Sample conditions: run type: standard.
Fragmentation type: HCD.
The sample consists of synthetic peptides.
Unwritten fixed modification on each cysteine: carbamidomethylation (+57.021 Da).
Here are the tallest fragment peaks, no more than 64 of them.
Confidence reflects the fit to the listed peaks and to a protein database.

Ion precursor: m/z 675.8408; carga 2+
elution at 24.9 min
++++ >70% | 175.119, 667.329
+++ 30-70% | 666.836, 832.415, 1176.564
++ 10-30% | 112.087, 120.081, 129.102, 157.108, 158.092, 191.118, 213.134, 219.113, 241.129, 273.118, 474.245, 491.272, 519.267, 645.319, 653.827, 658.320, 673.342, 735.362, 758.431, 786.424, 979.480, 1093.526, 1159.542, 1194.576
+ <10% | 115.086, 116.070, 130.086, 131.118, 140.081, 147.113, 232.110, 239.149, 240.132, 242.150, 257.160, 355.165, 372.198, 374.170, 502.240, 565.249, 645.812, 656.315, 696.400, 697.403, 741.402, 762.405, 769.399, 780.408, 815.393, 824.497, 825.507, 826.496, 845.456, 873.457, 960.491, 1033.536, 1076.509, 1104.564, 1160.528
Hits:
#1 RTNFPGISSTDR [confident]
Modifications: none
Monoisotopic mass: 1349.6688 Da
Mass error: -1.3 ppm
Share of listed intensity explained: 66%
Backbone bonds with an ion: 10 of 11
Order not fixed by the main ion series: T10-D11
Annotation: 175.119 [y1]; 667.329 [parent-NH3++]; 832.415 [y8]; 1176.564 [b11]; 666.836 [parent-H2O++]; 673.342 [b6]; 491.272 [a4]; 758.431 [a7]; 120.081 [Imm-F]; 519.267 [b4]; 1194.576 [y11]; 112.087 [Imm-R-NH3]; 273.118 [y2-NH3]; 158.092 [y1-NH3]; 786.424 [b7]; 157.108 [y1-H2O]; 1093.526 [y10]; 1159.542 [b11-NH3]; 241.129 [b2-NH3]; 979.480 [y9]; 735.362 [y7]; 873.457 [b8]; 502.240 [b4-NH3]; 372.198 [b3]; 374.170 [y3-NH3]; 656.315 [b6-NH3]; 815.393 [y8-NH3]; 960.491 [b9]; 769.399 [b7-NH3]; 1076.509 [y10-NH3]